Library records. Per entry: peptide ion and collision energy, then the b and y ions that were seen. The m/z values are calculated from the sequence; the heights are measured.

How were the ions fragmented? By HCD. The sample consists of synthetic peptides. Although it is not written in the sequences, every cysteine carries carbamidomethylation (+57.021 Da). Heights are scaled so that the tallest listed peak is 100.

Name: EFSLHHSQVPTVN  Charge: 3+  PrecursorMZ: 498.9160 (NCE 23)
(133.0608 100) <y1>
(232.1292 8) <y2>
(277.1183 1) <b2>
(364.1503 1) <b3>
(430.2296 2) <y4>
(483.7250 5) <b8²⁺>
(533.2593 33) <b9²⁺>
(581.7856 7) <b10²⁺>
(609.8149 3) <y11²⁺>
(614.2933 26) <b5>
(632.3094 61) <b11²⁺>
(681.8437 32) <b12²⁺>
(751.3522 1) <b6>
(838.3842 1) <b7>
(966.4428 4) <b8>
(1065.5112 28) <b9>
(1263.6117 1) <b11>

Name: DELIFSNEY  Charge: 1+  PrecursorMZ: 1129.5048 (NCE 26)
(182.0812 1) <y1>
(245.0768 21) <b2>
(311.1237 3) <y2>
(358.1609 100) <b3>
(425.1667 8) <y3>
(471.2449 70) <b4>
(512.1987 8) <y4>
(618.3134 21) <b5>
(659.2672 31) <y5>
(705.3454 9) <b6>
(772.3512 6) <y6>
(819.3883 2) <b7>
(885.4352 2) <y7>
(948.4309 22) <b8>

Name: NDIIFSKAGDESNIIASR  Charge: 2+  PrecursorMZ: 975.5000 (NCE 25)
(175.1190 9) <y1>
(230.0771 16) <b2>
(333.1881 12) <y3>
(343.1612 60) <b3>
(446.2722 13) <y4>
(456.2453 35) <b4>
(603.3137 18) <b5>
(674.3468 16) <y13²⁺>
(747.8810 40) <y14²⁺>
(760.4312 10) <y7>
(804.4230 40) <y15²⁺>
(860.9650 59) <y16²⁺>
(889.4738 41) <y8>
(889.4778 41) <b8>
(1061.5222 65) <y10>
(1061.5262 65) <b10>
(1132.5593 100) <y11>
(1260.6543 27) <y12>
(1347.6863 57) <y13>
(1494.7546 69) <y14>
(1504.7278 10) <b14>
(1607.8387 18) <y15>

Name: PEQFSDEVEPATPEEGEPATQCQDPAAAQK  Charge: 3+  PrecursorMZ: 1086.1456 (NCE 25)
(147.1128 5) <y1>
(227.1026 7) <b2>
(275.1714 7) <y2>
(346.2085 16) <y3>
(355.1612 10) <b3>
(417.2456 9) <y4>
(488.2827 1) <y5>
(494.7295 1) <y9²⁺>
(502.2296 8) <b4>
(558.7587 2) <y10²⁺>
(585.3355 49) <y6>
(589.2617 4) <b5>
(609.2826 7) <y11²⁺>
(693.3275 85) <y13²⁺>
(700.3624 9) <y7>
(704.2886 12) <b6>
(757.8488 3) <y14²⁺>
(786.3596 4) <y15²⁺>
(828.4210 6) <y8>
(833.3312 14) <b7>
(850.8809 2) <y16²⁺>
(932.3996 25) <b8>
(963.9285 100) <y18²⁺>
(988.4517 21) <y9>
(1014.4524 15) <y19²⁺>
(1049.9709 1) <y20²⁺>
(1061.4421 75) <b9>
(1098.4973 77) <y21²⁺>
(1116.5103 11) <y10>
(1158.4950 2) <b10>
(1163.0186 5) <y22²⁺>
(1217.5579 13) <y11>
(1229.5321 11) <b11>
(1288.5950 3) <y12>
(1330.5797 35) <b12>
(1385.6478 64) <y13>
(1514.6904 2) <y14>
(1515.6671 1) <y28²⁺>
(1556.6750 2) <b14>
(1571.7118 9) <y15>
(1685.7177 2) <b15>
(1700.7544 2) <y16>
(1742.7391 1) <b16>
(1829.7970 1) <y17>
(1871.7817 9) <b17>
(1926.8499 3) <y18>

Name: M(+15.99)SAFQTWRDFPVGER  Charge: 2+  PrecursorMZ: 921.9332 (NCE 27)
(175.1190 29) <y1>
(235.0747 5) <b2>
(306.1118 5) <b3>
(361.1830 4) <y3>
(557.3042 14) <y5>
(704.3726 100) <y6>
(804.8995 4) <y13²⁺>
(819.3995 4) <y7>
(848.4155 6) <y14²⁺>
(1139.4939 48) <b9>
(1286.5623 5) <b10>
(1482.6835 3) <b12>
(1668.7476 6) <b14>